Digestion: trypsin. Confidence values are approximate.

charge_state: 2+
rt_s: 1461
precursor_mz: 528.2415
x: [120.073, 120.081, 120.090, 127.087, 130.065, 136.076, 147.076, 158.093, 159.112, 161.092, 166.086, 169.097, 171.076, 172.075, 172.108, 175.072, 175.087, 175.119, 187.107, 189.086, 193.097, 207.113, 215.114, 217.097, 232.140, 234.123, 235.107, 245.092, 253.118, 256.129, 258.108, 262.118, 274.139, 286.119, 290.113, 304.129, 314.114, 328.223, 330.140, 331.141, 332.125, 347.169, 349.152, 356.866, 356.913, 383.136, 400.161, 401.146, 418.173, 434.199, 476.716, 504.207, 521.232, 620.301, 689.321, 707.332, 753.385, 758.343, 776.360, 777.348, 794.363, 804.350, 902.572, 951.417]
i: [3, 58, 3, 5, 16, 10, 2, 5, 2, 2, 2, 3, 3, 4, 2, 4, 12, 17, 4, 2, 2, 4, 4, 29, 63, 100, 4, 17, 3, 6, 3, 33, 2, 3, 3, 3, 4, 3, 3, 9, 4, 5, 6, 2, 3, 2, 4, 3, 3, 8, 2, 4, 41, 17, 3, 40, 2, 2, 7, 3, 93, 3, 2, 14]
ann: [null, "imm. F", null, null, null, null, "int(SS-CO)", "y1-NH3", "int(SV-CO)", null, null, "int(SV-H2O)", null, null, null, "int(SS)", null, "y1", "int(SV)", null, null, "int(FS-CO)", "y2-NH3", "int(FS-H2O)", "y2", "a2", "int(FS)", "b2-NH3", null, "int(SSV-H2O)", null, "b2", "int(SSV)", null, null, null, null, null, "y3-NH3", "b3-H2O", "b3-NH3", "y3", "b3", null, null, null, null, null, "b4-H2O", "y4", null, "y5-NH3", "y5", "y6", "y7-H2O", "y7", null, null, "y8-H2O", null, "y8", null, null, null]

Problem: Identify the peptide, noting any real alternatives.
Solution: NFSSVSSDGR
Match confidence: 99%

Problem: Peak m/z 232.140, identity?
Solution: At m/z 232.140 the ion is y2, which denotes the last 2 residues (GR), charge 1+.

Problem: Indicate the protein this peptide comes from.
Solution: Dynein (PTSG_10104, F2UPH9, Salpingoeca rosetta), residues 492 to 501.

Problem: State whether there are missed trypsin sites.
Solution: The peptide contains none.